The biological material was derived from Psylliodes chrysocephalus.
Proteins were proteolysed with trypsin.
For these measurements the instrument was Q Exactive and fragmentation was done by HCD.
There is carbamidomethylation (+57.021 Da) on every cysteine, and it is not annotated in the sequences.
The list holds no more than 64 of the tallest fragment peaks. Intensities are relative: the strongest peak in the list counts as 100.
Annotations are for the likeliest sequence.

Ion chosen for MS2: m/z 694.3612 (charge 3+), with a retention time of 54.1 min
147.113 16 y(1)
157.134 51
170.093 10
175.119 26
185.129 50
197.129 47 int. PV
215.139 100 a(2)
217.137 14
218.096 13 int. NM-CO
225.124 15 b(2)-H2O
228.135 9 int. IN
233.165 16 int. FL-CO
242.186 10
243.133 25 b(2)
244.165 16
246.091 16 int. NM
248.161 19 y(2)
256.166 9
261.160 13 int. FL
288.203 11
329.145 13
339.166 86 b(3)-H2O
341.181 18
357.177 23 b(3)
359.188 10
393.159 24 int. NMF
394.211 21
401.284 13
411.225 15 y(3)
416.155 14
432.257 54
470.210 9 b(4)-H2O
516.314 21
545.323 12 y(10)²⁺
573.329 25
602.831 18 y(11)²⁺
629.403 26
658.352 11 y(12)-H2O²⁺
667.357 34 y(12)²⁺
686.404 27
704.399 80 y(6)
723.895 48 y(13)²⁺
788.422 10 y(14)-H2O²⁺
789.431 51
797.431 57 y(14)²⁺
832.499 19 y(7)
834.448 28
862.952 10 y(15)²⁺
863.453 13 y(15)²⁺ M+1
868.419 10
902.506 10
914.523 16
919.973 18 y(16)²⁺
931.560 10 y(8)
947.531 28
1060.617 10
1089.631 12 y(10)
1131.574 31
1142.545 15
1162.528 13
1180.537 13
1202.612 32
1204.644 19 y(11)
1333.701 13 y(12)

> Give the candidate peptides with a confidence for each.
EINMFLEDGTVKPPVYTK
Estimated confidence: 99%
Other contenders: -

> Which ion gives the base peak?
The peak at m/z 215.139 is the ion a(2), which here means the first 2 residues (EI), charge 1+, minus CO.

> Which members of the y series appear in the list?
y1, y2, y3, y6, y7, y8, y10, y11, y12, y13, y14, y15 and y16.